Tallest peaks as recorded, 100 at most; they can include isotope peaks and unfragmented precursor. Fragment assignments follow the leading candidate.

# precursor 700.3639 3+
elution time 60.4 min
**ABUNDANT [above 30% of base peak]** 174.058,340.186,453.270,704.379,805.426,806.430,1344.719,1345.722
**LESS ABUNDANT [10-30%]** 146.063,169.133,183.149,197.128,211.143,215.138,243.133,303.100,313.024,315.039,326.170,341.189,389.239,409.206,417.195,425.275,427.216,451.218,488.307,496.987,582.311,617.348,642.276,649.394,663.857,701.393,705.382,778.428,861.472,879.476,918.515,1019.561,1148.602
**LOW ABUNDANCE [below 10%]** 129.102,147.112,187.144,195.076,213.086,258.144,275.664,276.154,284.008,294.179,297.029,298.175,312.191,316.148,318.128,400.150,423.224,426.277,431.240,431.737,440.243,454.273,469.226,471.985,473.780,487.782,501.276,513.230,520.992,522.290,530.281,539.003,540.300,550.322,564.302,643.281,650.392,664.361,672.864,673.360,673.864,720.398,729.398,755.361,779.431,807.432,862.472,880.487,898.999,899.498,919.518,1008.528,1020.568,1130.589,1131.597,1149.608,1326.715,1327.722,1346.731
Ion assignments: {"147.11": "y1", "276.15": "y2", "389.24": "y3", "488.31": "y4", "617.35": "y5", "704.38": "y6", "805.43": "y7", "918.52": "y8", "1019.56": "y9", "1148.60": "y10", "1344.72": "y12", "672.86": "y12^2+", "729.40": "y13^2+", "899.00": "y16^2+", "174.06": "b1", "303.10": "b2", "400.15": "b3", "513.23": "b4", "642.28": "b5", "755.36": "b6", "129.10": "y1-H2O", "258.14": "y2-H2O", "501.28": "y9-H2O^2+", "1130.59": "y10-H2O", "1326.72": "y12-H2O", "663.86": "y12-H2O^2+", "720.40": "y13-H2O^2+", "146.06": "a1", "169.13": "internal PV-CO", "183.15": "internal PL-CO", "187.14": "internal TI-CO", "197.13": "internal PV", "211.14": "internal PL", "215.14": "internal TI", "243.13": "internal LE", "316.15": "internal SEV", "318.13": "internal TSE", "326.17": "internal PVE", "340.19": "internal EPL", "417.20": "internal TSEV", "427.22": "internal PVET", "453.27": "internal PLEI", "469.23": "internal EPLE", "540.30": "internal PVETI", "550.32": "internal PLEIP", "649.39": "internal PLEIPV", "341.19": "internal EPL isotope", "454.27": "internal PLEI isotope", "643.28": "b5 isotope", "650.39": "internal PLEIPV isotope", "664.36": "y12-H2O^2+ isotope", "673.36": "y12^2+ isotope", "673.86": "y12^2+ 2nd isotope", "705.38": "y6 isotope", "806.43": "y7 isotope", "807.43": "y7 2nd isotope", "899.50": "y16^2+ isotope", "919.52": "y8 isotope", "1020.57": "y9 isotope", "1131.60": "y10-H2O isotope", "1149.61": "y10 isotope", "1327.72": "y12-H2O isotope", "1345.72": "y12 isotope", "1346.73": "y12 2nd isotope"}
Sequence: [Acetyl]-MEPLEIPVETITSEVIEK - 0.99
PTMs: acetylation on the N-terminus; Chemical formula: C93H155N19O33S; Mass error: -2.7 ppm; Protein: Cryptochrome-1 (CRY1, Q16526); Protein's organism: Homo sapiens; Order taken from the database: P7-V8

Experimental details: Material from Homo sapiens was analysed. The proteins were cleaved with trypsin. Fragmentation method: HCD.